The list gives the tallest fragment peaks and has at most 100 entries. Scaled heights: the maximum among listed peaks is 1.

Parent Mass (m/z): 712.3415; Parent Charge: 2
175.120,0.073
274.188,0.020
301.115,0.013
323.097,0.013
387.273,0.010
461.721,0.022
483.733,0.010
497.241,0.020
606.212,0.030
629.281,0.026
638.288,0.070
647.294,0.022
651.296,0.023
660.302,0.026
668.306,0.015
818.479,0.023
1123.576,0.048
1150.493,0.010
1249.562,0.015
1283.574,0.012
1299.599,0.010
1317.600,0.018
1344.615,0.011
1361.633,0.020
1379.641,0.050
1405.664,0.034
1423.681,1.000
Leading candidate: AGGDAPDQTTTIVR with a sodium ion in place of a proton (+21.982 Da); the site is not settled (about even, 40%)
Precursor neutral mass: 1422.668 Da
Annotated peaks:
175.120,y(1)
274.188,y(2)
301.115,b(4)
387.273,y(3)
606.212,b(7)
818.479,y(7)
1123.576,y(10)
1150.493,b(12)
1249.562,b(13)
1423.681,prec

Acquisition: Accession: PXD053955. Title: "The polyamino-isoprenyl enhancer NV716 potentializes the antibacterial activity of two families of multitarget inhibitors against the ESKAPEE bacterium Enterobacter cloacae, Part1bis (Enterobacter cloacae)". Organism(s): Enterobacter cloacae. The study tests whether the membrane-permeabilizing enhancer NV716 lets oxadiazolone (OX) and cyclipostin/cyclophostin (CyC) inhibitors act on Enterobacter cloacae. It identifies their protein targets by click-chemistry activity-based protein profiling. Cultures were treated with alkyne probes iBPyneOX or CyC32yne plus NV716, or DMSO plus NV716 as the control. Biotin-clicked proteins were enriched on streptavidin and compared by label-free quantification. The sample: strain: ATCC 23355; material: cell lysate; extract: streptavidin enrichment of click-labelled proteins. The sample was digested using trypsin. Run on Q Exactive Plus. Multiply charged fragments may be listed at their singly charged m/z, since the data were charge-deconvoluted.